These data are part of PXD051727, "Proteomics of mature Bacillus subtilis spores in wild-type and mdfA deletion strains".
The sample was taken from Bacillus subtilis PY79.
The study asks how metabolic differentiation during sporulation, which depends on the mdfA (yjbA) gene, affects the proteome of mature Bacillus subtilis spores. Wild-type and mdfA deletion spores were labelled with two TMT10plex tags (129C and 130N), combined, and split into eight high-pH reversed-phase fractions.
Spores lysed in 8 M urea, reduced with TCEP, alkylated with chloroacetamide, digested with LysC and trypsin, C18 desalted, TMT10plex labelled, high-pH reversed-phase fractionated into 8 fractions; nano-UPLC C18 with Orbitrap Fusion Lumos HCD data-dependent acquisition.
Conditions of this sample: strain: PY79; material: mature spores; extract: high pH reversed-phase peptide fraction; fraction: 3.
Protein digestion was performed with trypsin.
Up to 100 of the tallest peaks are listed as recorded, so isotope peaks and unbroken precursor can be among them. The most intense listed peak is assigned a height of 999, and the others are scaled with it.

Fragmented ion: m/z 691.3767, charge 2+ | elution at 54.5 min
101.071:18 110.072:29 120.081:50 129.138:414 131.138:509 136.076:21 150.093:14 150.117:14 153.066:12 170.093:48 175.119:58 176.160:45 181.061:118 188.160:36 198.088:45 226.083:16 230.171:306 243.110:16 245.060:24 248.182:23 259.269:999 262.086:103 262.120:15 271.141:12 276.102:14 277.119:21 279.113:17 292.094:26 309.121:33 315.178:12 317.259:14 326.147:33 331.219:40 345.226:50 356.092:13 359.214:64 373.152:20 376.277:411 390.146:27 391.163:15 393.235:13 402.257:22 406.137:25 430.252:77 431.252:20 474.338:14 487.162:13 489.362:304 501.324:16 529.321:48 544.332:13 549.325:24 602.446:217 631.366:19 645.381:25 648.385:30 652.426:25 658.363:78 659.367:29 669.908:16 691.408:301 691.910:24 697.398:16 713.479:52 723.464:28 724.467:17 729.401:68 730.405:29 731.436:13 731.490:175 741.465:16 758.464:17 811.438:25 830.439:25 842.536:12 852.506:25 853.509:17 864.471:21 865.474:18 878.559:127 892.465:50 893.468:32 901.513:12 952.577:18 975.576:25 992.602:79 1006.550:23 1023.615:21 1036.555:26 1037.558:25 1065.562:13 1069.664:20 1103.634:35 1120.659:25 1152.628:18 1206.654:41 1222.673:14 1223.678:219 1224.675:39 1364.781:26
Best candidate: NM[Oxidation]QNFELLK[TMT6plex]
Est. probability: 0.90
Formula: C58[13C]4H101N14[15N]O18S
Calculated monoisotopic mass: 1380.7274 Da
Precursor mass error: +8.3 ppm
Bond coverage: 7 of 8
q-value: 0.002
Residues whose order the peaks leave open: N1-M2
Matched peaks: imm Q (101.071), imm F (120.081), reporter ion (129.138), reporter ion (131.138), b2-CH4SO (198.088), cleaved tag (230.171), b2-NH3 (245.060), b2 (262.086), b3-CH4SO (326.147), internal-NFE-H2O (373.152), y1 (376.277), b3 (390.146), internal-NFE (391.163), b4-NH3 (487.162), y2 (489.362), y3 (602.446), y4-H2O (713.479), y4 (731.490), y5 (878.559), y6-NH3 (975.576), y6 (992.602), y7-NH3 (1103.634), y7 (1120.659)